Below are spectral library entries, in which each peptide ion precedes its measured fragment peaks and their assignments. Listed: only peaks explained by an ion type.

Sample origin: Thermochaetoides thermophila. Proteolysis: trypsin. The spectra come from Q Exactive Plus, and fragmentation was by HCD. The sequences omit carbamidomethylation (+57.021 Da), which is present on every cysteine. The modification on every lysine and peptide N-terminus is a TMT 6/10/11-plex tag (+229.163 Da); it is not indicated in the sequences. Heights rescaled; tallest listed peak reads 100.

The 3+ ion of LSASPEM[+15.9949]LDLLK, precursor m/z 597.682
199.107/3% = PE-CO internal
227.102/11% = PE internal
230.170/14% = intact tag
233.131/4% = M[+15.9949]L-CO internal
261.126/6% = M[+15.9949]L internal
343.253/6% = b1
356.126/3% = PEM[+15.9949]-H2O internal
374.137/28% = PEM[+15.9949] internal
376.153/9% = M[+15.9949]LD internal
376.275/80% = y1
430.284/4% = b2
473.328/4% = a3
489.359/77% = y2
501.323/17% = b3
560.358/6% = a4
570.343/18% = b4-H2O
588.354/100% = b4
602.248/10% = PEM[+15.9949]LD internal
602.443/39% = y3
699.463/4% = y4-H2O
717.469/51% = y4
786.454/6% = a6
814.450/65% = b6
830.554/21% = y5
897.487/6% = b7-CH4SO
961.485/20% = b7
1125.602/4% = b9-CH4SO
1189.595/9% = b9
Est. probability: 0.99